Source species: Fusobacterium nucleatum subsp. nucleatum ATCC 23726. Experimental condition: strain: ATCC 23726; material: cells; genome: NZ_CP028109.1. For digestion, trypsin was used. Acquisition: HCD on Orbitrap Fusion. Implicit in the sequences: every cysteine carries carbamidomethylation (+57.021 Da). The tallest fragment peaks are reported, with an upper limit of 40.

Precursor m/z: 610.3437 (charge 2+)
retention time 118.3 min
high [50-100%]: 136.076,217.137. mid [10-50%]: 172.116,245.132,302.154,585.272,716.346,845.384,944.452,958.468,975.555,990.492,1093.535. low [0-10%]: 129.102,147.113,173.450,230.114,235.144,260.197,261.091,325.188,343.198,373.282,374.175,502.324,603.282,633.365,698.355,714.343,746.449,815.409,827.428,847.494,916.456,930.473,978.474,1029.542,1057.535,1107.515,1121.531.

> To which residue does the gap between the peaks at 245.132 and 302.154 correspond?
For a gap of 57.022, the match is glycine (G), with residue mass 57.021.

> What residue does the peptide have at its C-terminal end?
That is lysine (K).

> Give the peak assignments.
129.102 [y1-H2O], 147.113 [y1], 217.137 [a2], 230.114 [int. GAT], 245.132 [b2], 260.197 [y2], 302.154 [b3], 343.198 [int. IGAT], 373.282 [y3], 374.175 [int. IME], 502.324 [y4], 633.365 [y5], 746.449 [y6], 847.494 [y7], 975.555 [y9]

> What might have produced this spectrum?
* MIGATIMEILK (firm)